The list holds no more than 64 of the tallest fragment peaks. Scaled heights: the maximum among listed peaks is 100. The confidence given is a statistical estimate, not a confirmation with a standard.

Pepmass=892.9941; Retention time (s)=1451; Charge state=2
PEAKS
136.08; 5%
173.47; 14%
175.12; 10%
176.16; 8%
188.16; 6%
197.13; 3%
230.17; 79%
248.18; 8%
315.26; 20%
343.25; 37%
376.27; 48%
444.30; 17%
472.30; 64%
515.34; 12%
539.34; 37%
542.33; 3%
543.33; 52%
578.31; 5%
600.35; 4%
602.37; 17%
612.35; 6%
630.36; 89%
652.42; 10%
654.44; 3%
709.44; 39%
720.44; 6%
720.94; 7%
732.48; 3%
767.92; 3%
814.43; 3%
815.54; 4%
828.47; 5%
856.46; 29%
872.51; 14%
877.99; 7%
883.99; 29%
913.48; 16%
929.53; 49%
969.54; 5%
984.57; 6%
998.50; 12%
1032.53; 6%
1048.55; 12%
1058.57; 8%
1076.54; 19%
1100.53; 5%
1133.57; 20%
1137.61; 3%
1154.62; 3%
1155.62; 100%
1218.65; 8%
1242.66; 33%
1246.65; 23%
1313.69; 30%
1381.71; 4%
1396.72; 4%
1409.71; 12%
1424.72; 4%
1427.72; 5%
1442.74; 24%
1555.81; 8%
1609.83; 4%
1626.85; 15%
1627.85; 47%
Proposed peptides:
1) [TMT6plex]-LEASPEGYGLYK[TMT6plex], confident
Chemical formula: C77[13C]8H131N15[15N]2O24; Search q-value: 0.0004; From protein: N-acetyltransferase-like protein (CTHT_0055410, G0SC02); Position in protein: 184-195
Peak assignments: imm. Y at 136.08, intact tag at 230.17, a1 at 315.26, b1 at 343.25, y1 at 376.27, a2 at 444.30, b2 at 472.30, a3 at 515.34, y2 at 539.34, b3 at 543.33, y8^2+ at 578.31, a4 at 602.37, b4-H2O at 612.35, b4 at 630.36, y3 at 652.42, y4 at 709.44, a6 at 828.47, b6 at 856.46, y5 at 872.51, prec-H2O^2+ at 883.99, b7 at 913.48, y6 at 929.53, a8 at 1048.55, y7 at 1058.57, b8 at 1076.54, b9 at 1133.57, y8-H2O at 1137.61, y8 at 1155.62, a10 at 1218.65, y9 at 1242.66, b10 at 1246.65, y10 at 1313.69, b11 at 1409.71, y11-H2O at 1424.72, y11 at 1442.74

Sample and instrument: Sample from Thermochaetoides thermophila. The protease used was trypsin. For these measurements the instrument was Q Exactive Plus and fragmentation was done by HCD.